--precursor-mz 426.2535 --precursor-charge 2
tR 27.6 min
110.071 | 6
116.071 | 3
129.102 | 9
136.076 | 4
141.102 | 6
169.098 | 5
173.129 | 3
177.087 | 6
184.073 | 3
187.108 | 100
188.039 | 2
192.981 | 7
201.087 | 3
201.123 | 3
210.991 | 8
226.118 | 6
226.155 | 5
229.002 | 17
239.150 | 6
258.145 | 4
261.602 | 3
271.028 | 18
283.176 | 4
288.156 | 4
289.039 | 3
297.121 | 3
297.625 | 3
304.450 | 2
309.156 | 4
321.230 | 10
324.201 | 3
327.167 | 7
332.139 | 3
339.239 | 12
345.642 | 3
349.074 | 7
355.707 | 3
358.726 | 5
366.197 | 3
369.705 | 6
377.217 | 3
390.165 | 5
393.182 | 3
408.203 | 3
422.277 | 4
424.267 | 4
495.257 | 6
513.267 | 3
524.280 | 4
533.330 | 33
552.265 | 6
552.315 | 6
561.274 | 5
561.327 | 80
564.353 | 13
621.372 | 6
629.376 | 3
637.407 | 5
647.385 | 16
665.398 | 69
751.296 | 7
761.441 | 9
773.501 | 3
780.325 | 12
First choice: KPLPGATPA (confidence 0.99)
Calculated monoisotopic mass: 850.4913 Da
Mass error: +1.4 ppm
Intensity explained: 43%
Bond coverage: 4 of 8
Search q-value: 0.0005
Organism: Homo sapiens
Precursor neutral mass: 850.492 Da
Residues whose order the peaks leave open: K1-P2, P4-A6, P8-A9
Annotation:
187.108 → y2
665.398 → b7
647.385 → b7-H2O
564.353 → b6
339.239 → b3
321.230 → b3-H2O
327.167 → int PGAT
226.118 → int PGA
495.257 → y6-H2O
637.407 → a7
226.155 → b2
169.098 → y2-H2O
288.156 → y3
324.201 → b7-H2O(2+)
513.267 → y6

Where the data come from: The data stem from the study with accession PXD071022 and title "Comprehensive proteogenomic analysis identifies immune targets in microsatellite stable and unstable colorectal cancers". The sample was obtained from Homo sapiens. Recorded for this sample: material: primary tumor tissue (large intestine); clinical group: mucinous adenocarcinoma; extract: HLA class I peptides (W6/32 immunoprecipitation). No protease was used to prepare these peptides. Note that the instrument was Orbitrap Ascend.